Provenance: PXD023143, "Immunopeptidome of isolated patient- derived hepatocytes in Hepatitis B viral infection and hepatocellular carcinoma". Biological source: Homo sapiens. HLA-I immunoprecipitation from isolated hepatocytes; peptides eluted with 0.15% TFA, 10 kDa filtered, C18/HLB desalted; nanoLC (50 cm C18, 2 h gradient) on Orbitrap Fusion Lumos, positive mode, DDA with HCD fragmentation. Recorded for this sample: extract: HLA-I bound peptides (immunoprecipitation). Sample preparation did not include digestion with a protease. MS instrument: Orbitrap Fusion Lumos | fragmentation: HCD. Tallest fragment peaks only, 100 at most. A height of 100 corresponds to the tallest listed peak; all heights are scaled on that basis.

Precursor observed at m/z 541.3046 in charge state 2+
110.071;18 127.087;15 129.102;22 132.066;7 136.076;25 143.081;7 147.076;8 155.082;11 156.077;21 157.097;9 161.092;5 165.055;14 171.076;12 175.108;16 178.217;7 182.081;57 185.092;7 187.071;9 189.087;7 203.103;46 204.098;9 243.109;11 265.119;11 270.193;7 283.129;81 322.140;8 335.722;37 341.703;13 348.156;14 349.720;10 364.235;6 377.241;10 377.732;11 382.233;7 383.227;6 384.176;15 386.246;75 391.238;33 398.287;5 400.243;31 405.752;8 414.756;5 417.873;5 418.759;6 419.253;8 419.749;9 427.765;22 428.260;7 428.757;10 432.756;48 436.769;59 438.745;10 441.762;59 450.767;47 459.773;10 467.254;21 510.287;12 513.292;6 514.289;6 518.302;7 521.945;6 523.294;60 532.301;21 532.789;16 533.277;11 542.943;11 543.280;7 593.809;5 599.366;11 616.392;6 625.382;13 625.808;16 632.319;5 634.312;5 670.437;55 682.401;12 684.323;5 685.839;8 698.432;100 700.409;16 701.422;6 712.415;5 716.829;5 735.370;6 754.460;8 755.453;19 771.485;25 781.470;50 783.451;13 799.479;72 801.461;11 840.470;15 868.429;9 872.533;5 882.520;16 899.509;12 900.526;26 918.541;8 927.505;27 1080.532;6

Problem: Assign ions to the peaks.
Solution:
182.081  y1
283.129  y2
384.176  y3
684.323  y7
270.193  b2
398.287  b3
599.366  b6
698.432  b7
349.720  b7++
799.479  b8
400.243  b8++
900.526  b9
450.767  b9++
265.119  y2-H2O
781.470  b8-H2O
391.238  b8-H2O++
882.520  b9-H2O
441.762  b9-H2O++
670.437  a7
771.485  a8
872.533  a9
532.301  p-H2O++
532.789  p-NH3++
136.076  imm(Y)

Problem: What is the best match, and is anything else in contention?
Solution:
1. RLKGSGVTTY | confident

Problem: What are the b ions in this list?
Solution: b2, b3, b6, b7, b8 and b9.